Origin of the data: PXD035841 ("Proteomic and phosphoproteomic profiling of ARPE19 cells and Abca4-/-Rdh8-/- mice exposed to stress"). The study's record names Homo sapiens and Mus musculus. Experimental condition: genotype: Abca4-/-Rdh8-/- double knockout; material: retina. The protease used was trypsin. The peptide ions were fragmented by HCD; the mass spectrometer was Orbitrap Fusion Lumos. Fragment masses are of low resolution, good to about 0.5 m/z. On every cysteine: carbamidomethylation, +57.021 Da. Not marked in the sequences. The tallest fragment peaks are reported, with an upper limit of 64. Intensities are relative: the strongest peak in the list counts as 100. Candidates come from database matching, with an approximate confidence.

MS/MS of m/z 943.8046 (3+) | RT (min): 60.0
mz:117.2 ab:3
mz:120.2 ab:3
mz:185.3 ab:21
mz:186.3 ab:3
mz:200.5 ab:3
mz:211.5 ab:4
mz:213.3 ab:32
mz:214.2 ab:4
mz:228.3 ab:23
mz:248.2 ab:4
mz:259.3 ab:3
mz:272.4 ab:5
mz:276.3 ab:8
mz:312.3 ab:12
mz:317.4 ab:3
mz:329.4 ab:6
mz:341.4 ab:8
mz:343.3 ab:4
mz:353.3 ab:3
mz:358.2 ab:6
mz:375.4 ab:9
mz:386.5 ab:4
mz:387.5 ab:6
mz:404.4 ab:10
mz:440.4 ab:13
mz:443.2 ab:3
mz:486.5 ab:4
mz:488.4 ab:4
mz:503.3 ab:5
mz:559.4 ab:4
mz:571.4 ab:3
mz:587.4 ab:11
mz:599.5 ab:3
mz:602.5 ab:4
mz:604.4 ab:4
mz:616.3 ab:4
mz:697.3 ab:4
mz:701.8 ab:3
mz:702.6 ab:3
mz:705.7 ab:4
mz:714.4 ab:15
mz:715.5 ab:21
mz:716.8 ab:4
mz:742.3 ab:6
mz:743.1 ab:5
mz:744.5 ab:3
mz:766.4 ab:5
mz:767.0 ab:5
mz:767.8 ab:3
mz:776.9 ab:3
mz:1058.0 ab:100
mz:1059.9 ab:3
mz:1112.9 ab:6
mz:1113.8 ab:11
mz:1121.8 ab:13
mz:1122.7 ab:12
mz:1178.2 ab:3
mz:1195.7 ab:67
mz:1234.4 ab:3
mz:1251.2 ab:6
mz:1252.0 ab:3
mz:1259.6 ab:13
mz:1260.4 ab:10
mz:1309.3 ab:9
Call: VIVQFQPSSVPDEWGTTQ(deam)DGQTRPR
Confidence in the match: 0.85
Runners-up: VIVQFQPSSVPDEWGTTQDGQ(deam)TRPR (0.10)
The site of the modification is ambiguous.
Calculated monoisotopic mass: 2828.3729 Da | Precursor mass error: +6.7 ppm | Explained intensity: 60% | Bonds covered: 10 of 24 | Order taken from the database: V1-I2, P7-D12, W14-D19, Q21-R23, P24-R25
Annotated peaks, assuming the first: 120.2: immonium F, 185.3: a2, 213.3: b2, 272.4: y2, 312.3: b3, 329.4: y5 2+, 440.4: b4, 559.4: a5, 587.4: b5, 702.6: y12 2+, 714.4: y6, 715.5: b6, 767.0: y13 2+, 1058.0: y19 2+, 1113.8: y20-NH3 2+, 1195.7: y21 2+, 1259.6: y22 2+, 1309.3: y23 2+